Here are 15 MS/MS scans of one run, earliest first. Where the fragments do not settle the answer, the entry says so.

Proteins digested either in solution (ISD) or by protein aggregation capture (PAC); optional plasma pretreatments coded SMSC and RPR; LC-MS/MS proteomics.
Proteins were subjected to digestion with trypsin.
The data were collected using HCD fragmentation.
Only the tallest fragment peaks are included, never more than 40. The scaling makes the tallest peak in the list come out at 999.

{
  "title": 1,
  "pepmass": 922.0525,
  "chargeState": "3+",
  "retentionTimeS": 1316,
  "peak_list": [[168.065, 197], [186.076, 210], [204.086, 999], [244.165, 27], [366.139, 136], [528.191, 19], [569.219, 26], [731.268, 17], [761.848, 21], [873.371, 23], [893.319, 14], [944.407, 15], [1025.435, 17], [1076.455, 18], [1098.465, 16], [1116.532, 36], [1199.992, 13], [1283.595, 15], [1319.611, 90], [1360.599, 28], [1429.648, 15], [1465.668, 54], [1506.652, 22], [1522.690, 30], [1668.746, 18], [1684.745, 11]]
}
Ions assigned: no ion series assigned
Call: no peptide assigned

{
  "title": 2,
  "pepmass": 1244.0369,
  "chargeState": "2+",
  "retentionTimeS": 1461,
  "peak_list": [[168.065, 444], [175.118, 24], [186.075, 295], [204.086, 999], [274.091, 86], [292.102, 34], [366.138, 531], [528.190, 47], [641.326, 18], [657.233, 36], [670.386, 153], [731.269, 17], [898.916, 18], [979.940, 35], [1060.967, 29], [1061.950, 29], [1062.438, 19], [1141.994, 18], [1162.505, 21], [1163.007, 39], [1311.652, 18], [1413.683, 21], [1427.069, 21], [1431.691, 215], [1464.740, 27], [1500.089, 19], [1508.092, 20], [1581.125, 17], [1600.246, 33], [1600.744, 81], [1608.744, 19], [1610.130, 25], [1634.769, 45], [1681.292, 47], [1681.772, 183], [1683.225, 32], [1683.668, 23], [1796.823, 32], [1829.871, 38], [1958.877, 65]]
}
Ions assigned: 175.12 is y1 +R, 670.39 is y6, 168.07 is oxonium HexNAc-2H2O, 186.08 is oxonium HexNAc-H2O, 204.09 is oxonium HexNAc, 366.14 is oxonium HexHexNAc, 528.19 is oxonium Hex2HexNAc, 898.92 is Y3++, 979.94 is Y4++, 1060.97 is Y5++, 1431.69 is Y1, 1634.77 is Y2, 1796.82 is Y3, 1958.88 is Y4
Call: ENISDPTSPLR plus an N-glycan near 1257 Da; its composition is open, taking the precursor as the M+1 isotope peak
Estimated probability: 90%

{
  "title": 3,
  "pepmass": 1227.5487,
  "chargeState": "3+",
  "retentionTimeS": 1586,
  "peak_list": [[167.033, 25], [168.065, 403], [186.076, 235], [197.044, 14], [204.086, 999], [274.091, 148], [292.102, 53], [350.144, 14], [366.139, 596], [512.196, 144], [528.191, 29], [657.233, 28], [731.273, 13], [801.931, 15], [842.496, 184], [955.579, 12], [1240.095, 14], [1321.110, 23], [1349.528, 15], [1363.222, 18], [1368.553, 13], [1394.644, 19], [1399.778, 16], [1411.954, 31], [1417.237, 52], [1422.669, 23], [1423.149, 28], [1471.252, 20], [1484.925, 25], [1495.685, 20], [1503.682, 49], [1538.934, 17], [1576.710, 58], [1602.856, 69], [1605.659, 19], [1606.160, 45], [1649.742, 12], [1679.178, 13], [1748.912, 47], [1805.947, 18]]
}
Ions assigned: no ion series assigned
Call: none found

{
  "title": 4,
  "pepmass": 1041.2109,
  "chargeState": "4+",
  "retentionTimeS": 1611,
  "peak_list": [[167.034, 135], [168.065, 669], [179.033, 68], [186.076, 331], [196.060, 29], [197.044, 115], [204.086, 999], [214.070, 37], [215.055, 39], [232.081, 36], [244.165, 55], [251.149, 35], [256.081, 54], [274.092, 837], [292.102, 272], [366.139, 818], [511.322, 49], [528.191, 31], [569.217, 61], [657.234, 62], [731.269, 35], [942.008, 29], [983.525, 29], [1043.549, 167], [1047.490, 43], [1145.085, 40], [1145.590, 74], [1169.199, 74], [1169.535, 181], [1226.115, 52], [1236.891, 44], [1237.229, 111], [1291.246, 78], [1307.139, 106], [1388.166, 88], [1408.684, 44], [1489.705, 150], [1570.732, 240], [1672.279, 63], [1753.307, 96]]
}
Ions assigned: no ion series assigned
Call: no reliable match

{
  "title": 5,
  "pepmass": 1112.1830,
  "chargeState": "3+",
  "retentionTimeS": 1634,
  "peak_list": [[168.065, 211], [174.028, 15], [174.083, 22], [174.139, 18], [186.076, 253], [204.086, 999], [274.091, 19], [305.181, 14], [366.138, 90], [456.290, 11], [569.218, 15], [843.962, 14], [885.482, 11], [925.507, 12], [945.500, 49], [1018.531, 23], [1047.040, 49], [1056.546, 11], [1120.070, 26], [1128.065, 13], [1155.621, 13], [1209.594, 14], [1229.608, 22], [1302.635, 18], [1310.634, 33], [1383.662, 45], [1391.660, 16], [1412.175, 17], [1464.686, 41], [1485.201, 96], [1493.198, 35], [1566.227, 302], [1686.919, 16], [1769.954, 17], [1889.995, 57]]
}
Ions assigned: 305.18 is y3 +SAK, 456.29 is b4, 925.51 is b9, 1056.55 is b10 +M, 1155.62 is b11 +V, 168.07 is oxonium HexNAc-2H2O, 186.08 is oxonium HexNAc-H2O, 204.09 is oxonium HexNAc, 366.14 is oxonium HexHexNAc, 843.96 is Y0++, 945.50 is Y1++, 1018.53 is Y1+Fuc++, 1047.04 is Y2++, 1120.07 is Y2+Fuc++, 1128.07 is Y3++, 1686.92 is Y0, 1890.00 is Y1
Call: VTVRPGESVMVN(HexNAc5Hex3Fuc1)ISAK
Estimated probability: 90%
PTMs: an N-glycan of composition HexNAc5Hex3Fuc1 on N12 | Matched intensity: 71% | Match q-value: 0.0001

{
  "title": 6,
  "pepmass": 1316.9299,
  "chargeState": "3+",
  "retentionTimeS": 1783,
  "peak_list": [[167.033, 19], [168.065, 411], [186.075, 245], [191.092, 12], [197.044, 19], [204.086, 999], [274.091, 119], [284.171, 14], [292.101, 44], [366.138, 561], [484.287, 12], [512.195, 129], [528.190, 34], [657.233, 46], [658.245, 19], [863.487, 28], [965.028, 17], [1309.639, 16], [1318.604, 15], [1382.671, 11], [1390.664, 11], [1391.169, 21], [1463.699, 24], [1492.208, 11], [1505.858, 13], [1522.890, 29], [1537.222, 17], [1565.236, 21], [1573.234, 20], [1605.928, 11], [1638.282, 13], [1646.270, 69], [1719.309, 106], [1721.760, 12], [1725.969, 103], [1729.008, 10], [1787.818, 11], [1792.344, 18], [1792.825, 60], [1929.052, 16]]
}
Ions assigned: no ion series assigned
Call: unassigned

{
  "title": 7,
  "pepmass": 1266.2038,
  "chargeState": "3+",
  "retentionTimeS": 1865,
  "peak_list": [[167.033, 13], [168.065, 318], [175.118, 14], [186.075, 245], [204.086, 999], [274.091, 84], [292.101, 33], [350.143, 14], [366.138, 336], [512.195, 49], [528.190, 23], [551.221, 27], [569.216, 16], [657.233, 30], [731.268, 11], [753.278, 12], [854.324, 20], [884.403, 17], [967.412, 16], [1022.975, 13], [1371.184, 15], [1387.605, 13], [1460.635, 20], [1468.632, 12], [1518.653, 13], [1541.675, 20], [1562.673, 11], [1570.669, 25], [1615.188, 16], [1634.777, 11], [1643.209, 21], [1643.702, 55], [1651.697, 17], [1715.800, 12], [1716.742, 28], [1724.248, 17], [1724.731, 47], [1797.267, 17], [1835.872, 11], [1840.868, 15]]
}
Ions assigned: no ion series assigned
Call: unidentified

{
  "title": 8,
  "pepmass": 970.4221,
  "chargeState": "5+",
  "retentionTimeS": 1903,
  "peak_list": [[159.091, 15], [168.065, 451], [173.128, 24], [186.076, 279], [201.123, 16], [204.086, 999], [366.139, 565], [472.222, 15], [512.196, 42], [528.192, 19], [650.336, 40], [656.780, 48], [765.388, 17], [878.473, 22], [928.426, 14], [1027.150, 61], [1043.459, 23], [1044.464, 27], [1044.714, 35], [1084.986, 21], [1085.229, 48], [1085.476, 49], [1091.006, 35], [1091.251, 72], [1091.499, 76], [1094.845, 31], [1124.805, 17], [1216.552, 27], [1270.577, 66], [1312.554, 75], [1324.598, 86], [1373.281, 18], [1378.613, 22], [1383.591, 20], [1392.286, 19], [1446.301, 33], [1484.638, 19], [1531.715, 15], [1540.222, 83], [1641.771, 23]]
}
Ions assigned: 650.34 is y6, 928.43 is y8 +YD, 1043.46 is y9 +D, 1312.55 is y12 +PGD, 656.78 is y12++, 1383.59 is y13 +A, 1484.64 is y14 +T, 765.39 is b8, 878.47 is b9 +I, 168.07 is oxonium HexNAc-2H2O, 186.08 is oxonium HexNAc-H2O, 204.09 is oxonium HexNAc, 366.14 is oxonium HexHexNAc, 512.20 is oxonium HexHexNAcFuc, 528.19 is oxonium Hex2HexNAc, 1027.15 is Y1+++, 1094.85 is Y2+++, 1540.22 is Y1++, 1641.77 is Y2++, 173.13 is int(SL-CO), 201.12 is int(SL), 159.09 is immonium W, 1044.46 is y9 M+1
Call: AEIHGGSLIN(HexNAc5Hex5Fuc1)LTWTAPGDDYDHGTAHK
Estimated probability: 90%
PTMs: an N-glycan of composition HexNAc5Hex5Fuc1 on N10 | Matched intensity: 82% | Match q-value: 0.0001

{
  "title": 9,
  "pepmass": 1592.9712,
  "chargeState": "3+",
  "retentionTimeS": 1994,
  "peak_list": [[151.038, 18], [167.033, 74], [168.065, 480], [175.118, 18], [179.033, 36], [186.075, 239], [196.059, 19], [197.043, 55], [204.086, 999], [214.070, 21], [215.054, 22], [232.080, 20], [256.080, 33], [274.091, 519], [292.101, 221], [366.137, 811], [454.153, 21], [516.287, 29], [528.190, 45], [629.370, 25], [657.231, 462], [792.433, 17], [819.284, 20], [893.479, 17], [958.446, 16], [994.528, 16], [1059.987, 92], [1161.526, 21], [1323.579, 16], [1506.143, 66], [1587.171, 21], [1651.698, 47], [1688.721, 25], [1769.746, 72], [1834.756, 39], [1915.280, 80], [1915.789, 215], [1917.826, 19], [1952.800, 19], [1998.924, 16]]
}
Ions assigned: 175.12 is y1 +R, 516.29 is y4 +NVQ, 629.37 is y5 +L, 792.43 is y6 +Y, 893.48 is y7 +T, 994.53 is y8 +T, 168.07 is oxonium HexNAc-2H2O, 186.08 is oxonium HexNAc-H2O, 204.09 is oxonium HexNAc, 274.09 is oxonium NeuAc-H2O, 292.10 is oxonium NeuAc, 366.14 is oxonium HexHexNAc, 528.19 is oxonium Hex2HexNAc, 657.23 is oxonium HexHexNAcNeuAc, 958.45 is Y0++, 1059.99 is Y1++, 1161.53 is Y2++, 1323.58 is Y4++
Call: QDQC(cam)IYN(HexNAc5Hex6NeuAc3)TTYLNVQR
Estimated probability: 90%
PTMs: carbamidomethylation on C4 and an N-glycan of composition HexNAc5Hex6NeuAc3 on N7 | Matched intensity: 81% | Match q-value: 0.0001

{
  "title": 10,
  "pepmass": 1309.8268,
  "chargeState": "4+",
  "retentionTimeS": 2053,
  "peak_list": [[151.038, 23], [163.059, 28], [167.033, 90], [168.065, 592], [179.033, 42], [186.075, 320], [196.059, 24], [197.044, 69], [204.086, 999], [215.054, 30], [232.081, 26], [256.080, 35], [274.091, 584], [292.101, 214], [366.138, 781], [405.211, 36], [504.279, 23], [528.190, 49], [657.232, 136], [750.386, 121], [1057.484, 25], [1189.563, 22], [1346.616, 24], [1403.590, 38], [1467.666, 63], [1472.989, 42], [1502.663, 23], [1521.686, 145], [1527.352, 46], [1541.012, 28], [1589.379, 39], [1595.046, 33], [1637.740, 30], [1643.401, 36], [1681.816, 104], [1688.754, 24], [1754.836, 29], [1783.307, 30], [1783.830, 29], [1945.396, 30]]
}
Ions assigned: 750.39 is y7, 1057.48 is y9 +FC(cam), 1403.59 is y13, 1502.66 is y14 +V, 1688.75 is y16 +SV, 405.21 is b3 +YIQ, 504.28 is b4 +V, 1783.83 is y17-H2O, 168.07 is oxonium HexNAc-2H2O, 186.08 is oxonium HexNAc-H2O, 204.09 is oxonium HexNAc, 366.14 is oxonium HexHexNAc, 528.19 is oxonium Hex2HexNAc, 1681.82 is Y1++, 1754.84 is Y1+Fuc++, 1945.40 is Y4++
Call: YIQVVYLHNNNISVVGSSDFC(cam)PPGHNTK with an N-glycan of about 2077 Da, composition not settled
Estimated probability: 90%

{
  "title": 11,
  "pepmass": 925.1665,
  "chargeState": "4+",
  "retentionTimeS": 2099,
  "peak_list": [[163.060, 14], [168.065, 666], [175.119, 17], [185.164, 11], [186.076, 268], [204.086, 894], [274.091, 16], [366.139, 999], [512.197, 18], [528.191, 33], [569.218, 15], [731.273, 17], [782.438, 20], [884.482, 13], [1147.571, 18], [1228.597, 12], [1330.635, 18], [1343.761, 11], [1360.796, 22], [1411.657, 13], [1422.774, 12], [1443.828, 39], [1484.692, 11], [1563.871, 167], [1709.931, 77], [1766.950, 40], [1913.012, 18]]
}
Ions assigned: no ion series assigned
Call: no peptide assigned

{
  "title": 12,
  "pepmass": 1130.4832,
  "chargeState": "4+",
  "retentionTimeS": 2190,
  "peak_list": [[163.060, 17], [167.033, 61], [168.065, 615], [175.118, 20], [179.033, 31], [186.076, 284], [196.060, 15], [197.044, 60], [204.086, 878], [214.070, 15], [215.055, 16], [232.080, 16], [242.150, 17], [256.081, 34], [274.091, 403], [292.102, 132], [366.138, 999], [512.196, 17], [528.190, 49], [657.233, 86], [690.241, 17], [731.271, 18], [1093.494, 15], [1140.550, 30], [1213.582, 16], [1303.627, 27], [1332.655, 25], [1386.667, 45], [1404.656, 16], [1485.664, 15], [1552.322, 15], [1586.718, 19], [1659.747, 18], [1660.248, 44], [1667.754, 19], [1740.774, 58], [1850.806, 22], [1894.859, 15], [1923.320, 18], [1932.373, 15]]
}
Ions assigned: no ion series assigned
Call: unassigned

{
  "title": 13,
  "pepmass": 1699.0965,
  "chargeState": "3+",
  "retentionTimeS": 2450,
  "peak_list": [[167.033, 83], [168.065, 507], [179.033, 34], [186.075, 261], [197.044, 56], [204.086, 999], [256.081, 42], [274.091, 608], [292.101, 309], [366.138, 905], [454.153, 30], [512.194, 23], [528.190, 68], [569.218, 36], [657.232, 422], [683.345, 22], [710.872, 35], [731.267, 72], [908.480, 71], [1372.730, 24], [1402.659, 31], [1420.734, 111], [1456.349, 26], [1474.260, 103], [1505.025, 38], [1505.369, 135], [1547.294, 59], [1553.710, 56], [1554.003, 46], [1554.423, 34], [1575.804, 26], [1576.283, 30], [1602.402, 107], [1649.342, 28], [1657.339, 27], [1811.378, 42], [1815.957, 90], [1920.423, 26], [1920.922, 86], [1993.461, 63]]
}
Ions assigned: no ion series assigned
Call: unknown

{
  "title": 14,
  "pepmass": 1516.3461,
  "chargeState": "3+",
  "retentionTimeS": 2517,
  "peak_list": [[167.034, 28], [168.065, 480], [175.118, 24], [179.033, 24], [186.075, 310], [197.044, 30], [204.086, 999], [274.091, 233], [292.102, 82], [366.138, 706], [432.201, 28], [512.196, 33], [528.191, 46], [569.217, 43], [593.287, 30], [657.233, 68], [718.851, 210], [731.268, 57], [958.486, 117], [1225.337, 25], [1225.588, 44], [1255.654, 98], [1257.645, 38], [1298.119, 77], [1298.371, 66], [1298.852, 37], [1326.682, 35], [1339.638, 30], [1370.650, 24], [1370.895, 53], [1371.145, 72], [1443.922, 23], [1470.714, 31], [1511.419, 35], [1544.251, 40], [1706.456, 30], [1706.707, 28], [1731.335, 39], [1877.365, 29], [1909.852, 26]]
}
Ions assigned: no ion series assigned
Call: not identified

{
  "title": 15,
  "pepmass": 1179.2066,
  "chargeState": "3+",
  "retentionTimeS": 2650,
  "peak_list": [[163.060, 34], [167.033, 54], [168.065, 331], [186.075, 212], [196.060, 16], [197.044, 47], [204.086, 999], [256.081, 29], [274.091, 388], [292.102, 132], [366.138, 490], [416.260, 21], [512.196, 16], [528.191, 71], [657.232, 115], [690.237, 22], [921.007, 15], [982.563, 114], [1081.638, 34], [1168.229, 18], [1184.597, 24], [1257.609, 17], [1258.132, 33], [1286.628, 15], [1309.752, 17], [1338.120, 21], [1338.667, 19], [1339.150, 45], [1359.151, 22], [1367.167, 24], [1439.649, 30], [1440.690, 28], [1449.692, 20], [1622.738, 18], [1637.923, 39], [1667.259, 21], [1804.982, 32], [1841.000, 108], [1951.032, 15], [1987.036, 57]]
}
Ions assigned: 416.26 is y3 +QLR, 982.56 is y8, 1081.64 is y9 +V, 1309.75 is y11 +EV, 168.07 is oxonium HexNAc-2H2O, 186.08 is oxonium HexNAc-H2O, 204.09 is oxonium HexNAc, 274.09 is oxonium NeuAc-H2O, 292.10 is oxonium NeuAc, 366.14 is oxonium HexHexNAc, 512.20 is oxonium HexHexNAcFuc, 528.19 is oxonium Hex2HexNAc, 657.23 is oxonium HexHexNAcNeuAc, 921.01 is Y1++, 1184.60 is Y4++, 1637.92 is Y0, 1841.00 is Y1, 1987.04 is Y1+Fuc
Call: N(HexNAc4Hex4Fuc1NeuAc1)LTEVVPQLLDQLR
Estimated probability: 90%
PTMs: an N-glycan of composition HexNAc4Hex4Fuc1NeuAc1 on N1 | Matched intensity: 85% | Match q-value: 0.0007